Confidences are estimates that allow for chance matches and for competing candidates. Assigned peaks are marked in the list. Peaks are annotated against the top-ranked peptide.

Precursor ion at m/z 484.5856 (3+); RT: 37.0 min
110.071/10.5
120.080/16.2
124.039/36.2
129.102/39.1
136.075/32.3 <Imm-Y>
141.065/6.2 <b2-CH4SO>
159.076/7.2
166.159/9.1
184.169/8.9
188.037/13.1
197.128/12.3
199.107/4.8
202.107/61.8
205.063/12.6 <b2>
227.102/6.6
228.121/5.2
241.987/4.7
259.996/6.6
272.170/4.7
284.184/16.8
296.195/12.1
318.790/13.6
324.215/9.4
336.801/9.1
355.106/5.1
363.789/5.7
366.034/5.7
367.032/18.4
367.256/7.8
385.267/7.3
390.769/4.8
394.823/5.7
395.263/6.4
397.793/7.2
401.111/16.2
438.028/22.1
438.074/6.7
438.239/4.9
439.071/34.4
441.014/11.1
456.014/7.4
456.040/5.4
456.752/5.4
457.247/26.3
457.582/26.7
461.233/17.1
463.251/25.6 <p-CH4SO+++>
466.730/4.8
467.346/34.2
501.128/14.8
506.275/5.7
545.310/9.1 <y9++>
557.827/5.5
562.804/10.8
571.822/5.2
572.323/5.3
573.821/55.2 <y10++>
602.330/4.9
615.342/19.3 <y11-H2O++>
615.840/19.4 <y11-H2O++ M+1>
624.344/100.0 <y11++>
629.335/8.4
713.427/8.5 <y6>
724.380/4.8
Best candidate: GM(ox)TGYGRPRQIIS
Certainty: fairly high, 90%
Close rivals: none
Molecular formula: C61H102N20O19S | Share of listed intensity explained: 30% | Bonds covered: 4 of 12 | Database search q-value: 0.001 | Protein's organism: Homo sapiens | Precursor neutral mass: 1450.735 Da | Residues the ladder does not order: G1-M2, Y5-R7, P8-S13

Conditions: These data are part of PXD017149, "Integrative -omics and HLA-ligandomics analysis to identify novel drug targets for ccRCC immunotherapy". This sample is of Homo sapiens origin. HLA class I (W6/32) and class II (Tü39, L243) peptide complexes immunoaffinity purified from tissue; peptides analysed by reversed-phase nanoLC-MS/MS on LTQ Orbitrap, five technical replicates per sample; Proteome Discoverer search, unspecific cleavage, 5% FDR. Recorded for this sample: material: tumor tissue; clinical group: clear cell renal cell carcinoma; extract: HLA class II peptides (Tü39 and L243 immunoprecipitation). These peptides were analyzed without prior protease digestion. The instrument was LTQ Orbitrap, and the fragmentation method was HCD.